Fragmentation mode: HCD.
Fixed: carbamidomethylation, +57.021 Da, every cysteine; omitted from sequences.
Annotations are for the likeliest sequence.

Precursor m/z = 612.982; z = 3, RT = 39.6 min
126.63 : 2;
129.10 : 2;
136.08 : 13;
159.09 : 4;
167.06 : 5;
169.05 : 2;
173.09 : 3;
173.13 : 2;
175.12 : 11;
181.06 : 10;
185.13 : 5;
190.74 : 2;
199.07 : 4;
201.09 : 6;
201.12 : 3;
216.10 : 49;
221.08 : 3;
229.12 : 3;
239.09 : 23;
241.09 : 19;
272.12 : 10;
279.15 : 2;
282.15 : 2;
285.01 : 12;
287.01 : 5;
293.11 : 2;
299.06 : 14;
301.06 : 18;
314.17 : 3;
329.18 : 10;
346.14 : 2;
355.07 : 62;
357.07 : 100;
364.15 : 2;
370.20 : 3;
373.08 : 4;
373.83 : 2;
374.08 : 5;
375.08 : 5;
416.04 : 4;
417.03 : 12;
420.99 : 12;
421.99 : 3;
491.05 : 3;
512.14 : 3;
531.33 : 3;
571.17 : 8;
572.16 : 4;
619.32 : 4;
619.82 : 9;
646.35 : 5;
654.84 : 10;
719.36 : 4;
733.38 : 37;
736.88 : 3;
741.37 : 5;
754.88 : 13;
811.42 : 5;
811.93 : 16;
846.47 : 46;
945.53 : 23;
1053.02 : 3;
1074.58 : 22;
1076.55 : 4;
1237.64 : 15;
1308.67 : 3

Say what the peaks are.
216.10 b2, 846.47 y7, 733.38 y6, 945.53 y8, 1074.58 y9, 1237.64 y10, 754.88 y13++, 136.08 immonium Y, 175.12 y1, 272.12 int AEA, 654.84 y11++, 329.18 b3, 646.35 y5, 811.42 y14++, 719.36 y12++, 199.07 b2-NH3, 619.32 y10++, 1308.67 y11, 531.33 y4, 314.17 int LAE, 364.15 int EAY

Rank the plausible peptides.
SQLAEAYEVLSDEVKR
P(correct): 0.99